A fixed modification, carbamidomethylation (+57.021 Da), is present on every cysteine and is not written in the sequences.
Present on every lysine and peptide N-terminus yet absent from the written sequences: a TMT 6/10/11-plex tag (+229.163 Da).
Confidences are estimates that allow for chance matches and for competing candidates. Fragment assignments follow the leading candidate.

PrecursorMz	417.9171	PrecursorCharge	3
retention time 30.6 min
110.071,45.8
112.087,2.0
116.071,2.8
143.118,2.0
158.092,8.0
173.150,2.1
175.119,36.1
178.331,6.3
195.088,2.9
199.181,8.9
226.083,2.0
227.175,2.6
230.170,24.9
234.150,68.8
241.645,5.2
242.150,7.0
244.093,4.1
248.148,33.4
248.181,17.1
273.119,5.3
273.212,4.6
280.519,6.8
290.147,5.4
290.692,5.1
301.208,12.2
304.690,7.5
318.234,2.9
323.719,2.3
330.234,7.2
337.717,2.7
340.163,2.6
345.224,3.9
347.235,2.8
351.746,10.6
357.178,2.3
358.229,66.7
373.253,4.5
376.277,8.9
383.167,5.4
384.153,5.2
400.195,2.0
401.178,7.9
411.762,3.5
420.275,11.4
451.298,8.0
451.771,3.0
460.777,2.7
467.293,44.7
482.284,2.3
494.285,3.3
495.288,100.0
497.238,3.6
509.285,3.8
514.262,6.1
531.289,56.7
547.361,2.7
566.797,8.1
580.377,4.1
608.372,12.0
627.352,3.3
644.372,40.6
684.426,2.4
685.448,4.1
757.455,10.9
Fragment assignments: immonium H = 110.071; immonium R-NH3 = 112.087; y1-NH3 = 158.092; y1 = 175.119; int(GH) = 195.088; int(LI-CO) = 199.181; int(LI) = 227.175; whole tag = 230.170; int(LQ) = 242.150; int(QD) = 244.093; b3++ = 248.148; y2-NH3 = 273.119; a1 = 273.212; y2 = 290.147; b1 = 301.208; b4++ = 304.690; a2 = 330.234; int(LQD) = 357.178; b2 = 358.229; y3-H2O = 400.195; y3-NH3 = 401.178; a3 = 467.293; b3 = 495.288; y4-NH3 = 514.262; y4 = 531.289; a4 = 580.377; b4 = 608.372; y5-NH3 = 627.352; y5 = 644.372; y6 = 757.455
Possible peptides: {"AGHLILQDR": 0.99}
Molecular formula: C52[13C]4H95N16[15N]O15
Calculated monoisotopic mass: 1250.7298 Da
Explained intensity: 72%

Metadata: Organism: Homo sapiens. Sample details: material: cultured cells. For digestion, trypsin was used. Measured on Orbitrap Fusion Lumos (HCD).